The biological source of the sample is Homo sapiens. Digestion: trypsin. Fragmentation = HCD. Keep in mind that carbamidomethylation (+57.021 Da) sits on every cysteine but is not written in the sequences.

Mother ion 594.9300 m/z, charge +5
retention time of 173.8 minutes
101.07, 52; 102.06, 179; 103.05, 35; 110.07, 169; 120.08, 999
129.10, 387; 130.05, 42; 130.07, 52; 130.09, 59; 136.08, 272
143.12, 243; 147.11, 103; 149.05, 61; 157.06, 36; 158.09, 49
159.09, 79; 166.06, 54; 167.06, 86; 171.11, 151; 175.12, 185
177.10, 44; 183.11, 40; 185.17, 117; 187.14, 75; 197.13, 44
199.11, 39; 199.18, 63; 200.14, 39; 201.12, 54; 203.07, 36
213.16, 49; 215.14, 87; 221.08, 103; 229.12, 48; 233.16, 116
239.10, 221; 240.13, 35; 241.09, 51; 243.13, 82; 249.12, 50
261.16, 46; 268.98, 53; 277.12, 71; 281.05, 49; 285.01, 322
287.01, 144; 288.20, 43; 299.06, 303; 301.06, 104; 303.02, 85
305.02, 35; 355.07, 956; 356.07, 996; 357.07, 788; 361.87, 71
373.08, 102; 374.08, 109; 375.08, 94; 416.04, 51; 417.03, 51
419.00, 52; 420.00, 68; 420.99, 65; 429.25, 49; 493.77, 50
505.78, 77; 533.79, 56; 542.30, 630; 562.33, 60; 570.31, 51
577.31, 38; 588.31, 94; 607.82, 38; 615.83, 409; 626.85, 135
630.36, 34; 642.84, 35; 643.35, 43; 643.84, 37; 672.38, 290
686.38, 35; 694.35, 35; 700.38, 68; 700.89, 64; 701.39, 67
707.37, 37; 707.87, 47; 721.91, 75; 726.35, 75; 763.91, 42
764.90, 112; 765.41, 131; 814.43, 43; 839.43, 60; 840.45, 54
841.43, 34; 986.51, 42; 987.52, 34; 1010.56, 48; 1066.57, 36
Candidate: TPEKRGDLIIEFEVIFPERIPQTSR
Match confidence: 99%
PTMs: none
Elemental formula: C134H216N36O40
Mass error: +5.4 ppm
Share of listed intensity explained: 33%
Peak identities: 101.07 -> immonium Q; 102.06 -> immonium E; 120.08 -> immonium F; 158.09 -> y1-NH3; 171.11 -> a2; 175.12 -> y1; 199.11 -> b2; 361.87 -> y9(3+); 429.25 -> y7(2+); 493.77 -> y8(2+); 505.78 -> b9(2+); 533.79 -> y9-NH3(2+); 542.30 -> y9(2+); 562.33 -> b10(2+); 588.31 -> y5; 615.83 -> y10(2+); 626.85 -> b11(2+); 672.38 -> y11(2+); 700.38 -> b12(2+); 701.39 -> y6; 721.91 -> y12(2+); 764.90 -> b13(2+); 765.41 -> b13(2+) 13C; 814.43 -> b14(2+); 1010.56 -> b9; 1066.57 -> y9-NH3